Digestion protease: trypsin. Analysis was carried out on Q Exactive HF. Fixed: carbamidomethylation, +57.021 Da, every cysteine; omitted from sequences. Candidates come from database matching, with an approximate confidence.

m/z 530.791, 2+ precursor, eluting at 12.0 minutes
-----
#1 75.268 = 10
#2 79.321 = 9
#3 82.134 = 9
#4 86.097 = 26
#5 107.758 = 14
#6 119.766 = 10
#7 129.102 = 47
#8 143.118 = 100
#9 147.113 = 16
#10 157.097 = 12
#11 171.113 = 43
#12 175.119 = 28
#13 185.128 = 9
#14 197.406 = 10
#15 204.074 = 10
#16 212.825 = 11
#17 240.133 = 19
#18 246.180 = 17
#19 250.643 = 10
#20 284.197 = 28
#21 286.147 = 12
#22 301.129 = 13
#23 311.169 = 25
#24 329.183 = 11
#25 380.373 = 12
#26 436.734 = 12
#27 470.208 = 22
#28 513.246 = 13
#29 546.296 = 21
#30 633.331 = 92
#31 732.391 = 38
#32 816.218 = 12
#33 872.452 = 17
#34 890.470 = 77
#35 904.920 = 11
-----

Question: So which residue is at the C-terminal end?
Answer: Arginine [R].

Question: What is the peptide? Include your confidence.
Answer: AVGTVSAATQR, confident, 99%

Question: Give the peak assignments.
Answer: 129.102 -> int(VG-28) | 143.118 -> a2 | 157.097 -> int(VG) | 171.113 -> b2 | 175.119 -> y1 | 286.147 -> y2-17 | 311.169 -> b4-18 | 329.183 -> b4 | 436.734 -> y9-18^2 | 546.296 -> y5 | 633.331 -> y6 | 732.391 -> y7 | 872.452 -> y9-18 | 890.470 -> y9

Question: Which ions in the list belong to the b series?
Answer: b2 and b4.

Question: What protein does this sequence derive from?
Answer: J domain-containing protein (ASPBRDRAFT_36090, A0A1L9UZ19), residues 26 to 36.

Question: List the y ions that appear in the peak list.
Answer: y1, y5, y6, y7 and y9.

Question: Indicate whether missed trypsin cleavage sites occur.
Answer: Missed cleavages: none.